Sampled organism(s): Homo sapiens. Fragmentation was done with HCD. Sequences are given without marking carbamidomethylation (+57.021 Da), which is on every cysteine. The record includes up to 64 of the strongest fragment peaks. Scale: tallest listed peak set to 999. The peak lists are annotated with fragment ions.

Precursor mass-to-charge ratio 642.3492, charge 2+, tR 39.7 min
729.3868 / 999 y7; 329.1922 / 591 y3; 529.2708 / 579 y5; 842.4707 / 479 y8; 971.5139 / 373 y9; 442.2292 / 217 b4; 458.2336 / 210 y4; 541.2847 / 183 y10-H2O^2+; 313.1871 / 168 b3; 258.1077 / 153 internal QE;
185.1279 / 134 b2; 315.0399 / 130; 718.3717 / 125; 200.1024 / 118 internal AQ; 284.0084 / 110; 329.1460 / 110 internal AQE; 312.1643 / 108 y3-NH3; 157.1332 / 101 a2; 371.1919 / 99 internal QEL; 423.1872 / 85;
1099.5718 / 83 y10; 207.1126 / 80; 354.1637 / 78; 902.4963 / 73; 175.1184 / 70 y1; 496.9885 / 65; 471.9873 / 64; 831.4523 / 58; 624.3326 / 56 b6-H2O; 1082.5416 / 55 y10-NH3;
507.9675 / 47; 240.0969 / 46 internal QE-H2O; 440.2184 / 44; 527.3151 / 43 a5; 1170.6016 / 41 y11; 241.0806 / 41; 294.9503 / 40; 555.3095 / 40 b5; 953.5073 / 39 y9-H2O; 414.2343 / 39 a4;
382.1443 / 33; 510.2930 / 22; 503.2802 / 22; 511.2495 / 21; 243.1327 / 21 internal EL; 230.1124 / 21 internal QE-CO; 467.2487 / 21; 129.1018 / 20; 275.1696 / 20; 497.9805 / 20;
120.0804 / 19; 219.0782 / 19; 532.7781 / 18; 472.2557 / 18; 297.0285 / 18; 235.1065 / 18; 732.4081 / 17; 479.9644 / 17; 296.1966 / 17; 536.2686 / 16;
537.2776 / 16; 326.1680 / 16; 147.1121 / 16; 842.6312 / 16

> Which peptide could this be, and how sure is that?
LAQELSIAEPGR
Confidence: 99%
Other candidates: nothing close